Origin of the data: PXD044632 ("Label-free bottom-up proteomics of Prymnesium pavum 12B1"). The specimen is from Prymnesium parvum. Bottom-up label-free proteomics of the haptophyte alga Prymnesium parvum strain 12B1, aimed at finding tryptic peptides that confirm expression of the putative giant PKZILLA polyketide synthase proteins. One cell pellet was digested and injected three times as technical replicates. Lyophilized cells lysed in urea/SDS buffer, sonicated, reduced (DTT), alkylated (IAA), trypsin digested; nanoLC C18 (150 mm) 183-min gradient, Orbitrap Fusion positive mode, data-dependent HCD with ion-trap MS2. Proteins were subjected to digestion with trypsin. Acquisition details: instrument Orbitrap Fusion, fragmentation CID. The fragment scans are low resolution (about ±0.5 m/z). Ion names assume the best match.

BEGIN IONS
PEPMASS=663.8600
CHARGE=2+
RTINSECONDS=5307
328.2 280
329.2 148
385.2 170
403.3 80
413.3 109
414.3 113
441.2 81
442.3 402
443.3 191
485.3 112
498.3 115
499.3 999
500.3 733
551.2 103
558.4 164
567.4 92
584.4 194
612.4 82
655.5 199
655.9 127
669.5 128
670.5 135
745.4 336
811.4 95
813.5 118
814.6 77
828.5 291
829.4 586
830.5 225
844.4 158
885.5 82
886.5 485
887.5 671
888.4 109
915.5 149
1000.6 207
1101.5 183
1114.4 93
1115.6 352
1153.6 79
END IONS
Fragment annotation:
- 385.2: y(3) +PLR
- 442.3: y(4) +G
- 499.3: y(5) +G
- 612.4: y(6) +I
- 669.5: y(7) +G
- 829.4: y(8) +C(cam)
- 886.5: y(9) +G
- 328.2: b(3) +VLD
- 441.2: b(4) +L
- 498.3: b(5) +G
- 828.5: b(8) +C(cam)GI
- 885.5: b(9) +G
- 413.3: a(4)
- 811.4: y(8)-H2O or b(8)-NH3
- 830.5: y(8) isotope
ID: VLDLGC(cam)GIGGPLR
Probability: 0.99
Competing matches: -
Modifications: carbamidomethylation on C6; Elemental formula: C57H99N17O17S; Theoretical neutral mass: 1325.7126 Da; Intensity explained: 46%; Protein: Methyltransferase type 11 domain-containing protein (AB1Y20_001905, A0AB34J6E6); Protein positions: 298-310; Organism: Prymnesium parvum; Precursor neutral mass: 1325.705 Da; Residues whose order the peaks leave open: V1-D3, P11-R13